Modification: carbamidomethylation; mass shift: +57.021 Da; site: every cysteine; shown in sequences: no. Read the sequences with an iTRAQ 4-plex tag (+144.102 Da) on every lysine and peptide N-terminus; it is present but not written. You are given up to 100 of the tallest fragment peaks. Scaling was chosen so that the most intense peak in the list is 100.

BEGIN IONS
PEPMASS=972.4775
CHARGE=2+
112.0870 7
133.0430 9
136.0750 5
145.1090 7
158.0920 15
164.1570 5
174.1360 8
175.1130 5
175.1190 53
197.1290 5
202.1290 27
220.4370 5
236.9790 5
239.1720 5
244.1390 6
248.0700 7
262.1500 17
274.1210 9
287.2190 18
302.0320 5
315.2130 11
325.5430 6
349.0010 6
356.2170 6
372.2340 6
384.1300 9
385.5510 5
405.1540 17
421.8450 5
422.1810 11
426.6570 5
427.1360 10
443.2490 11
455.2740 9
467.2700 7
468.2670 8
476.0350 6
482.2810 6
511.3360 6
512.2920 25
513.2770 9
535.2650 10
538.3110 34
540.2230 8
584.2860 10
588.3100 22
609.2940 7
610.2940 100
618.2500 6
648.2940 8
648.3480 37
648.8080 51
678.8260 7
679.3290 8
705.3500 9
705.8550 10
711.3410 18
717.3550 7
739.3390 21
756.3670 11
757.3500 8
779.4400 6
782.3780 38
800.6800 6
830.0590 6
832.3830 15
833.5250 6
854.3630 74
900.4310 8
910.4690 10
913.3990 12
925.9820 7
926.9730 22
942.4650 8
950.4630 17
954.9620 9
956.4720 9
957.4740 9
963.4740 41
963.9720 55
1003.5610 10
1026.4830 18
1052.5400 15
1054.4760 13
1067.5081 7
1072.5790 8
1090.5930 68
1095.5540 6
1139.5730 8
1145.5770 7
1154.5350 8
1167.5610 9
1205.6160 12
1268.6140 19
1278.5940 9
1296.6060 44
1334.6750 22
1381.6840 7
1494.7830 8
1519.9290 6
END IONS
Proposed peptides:
1. GLGTDEDSLIEIICSR with a sodium ion in place of a proton (+21.982 Da) (unlocalised) (prob. 90%)
Species: Mus musculus
Precursor neutral mass: 1942.940 Da
Peak assignments: 175.12: y1, 262.15: y2, 422.18: y3, 535.27: y4, 648.35: y5, 1003.56: y8, 1090.59: y9, 1205.62: y10, 1334.68: y11, 202.13: b1, 315.21: b2, 372.23: b3, 610.29: b5, 739.34: b6, 854.36: b7, 1054.48: b9, 1167.56: b10, 1296.61: b11, 158.09: y1-17, 244.14: y2-18, 405.15: y3-17, 1072.58: y9-18, 455.27: b4-18, 1278.59: b11-18, 174.14: a1, 287.22: a2, 711.34: a6, 1026.48: a9, 1139.57: a10, 1268.61: a11, 963.47: prec-18^2+, 963.97: prec-17^2+, 248.07: internal-CS, 274.12: internal-IC, 356.22: internal-LIE, 443.25: internal-SLIE, 112.09: Imm-R-17, 133.04: Imm-C(cam), 145.11: whole tag

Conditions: The sample was taken from Mus musculus. Recorded for this sample: material: sperm; itraq mix: Cmtm4 knockout and wild type. Enzyme used for proteolysis: trypsin. The spectra were recorded on Q Exactive.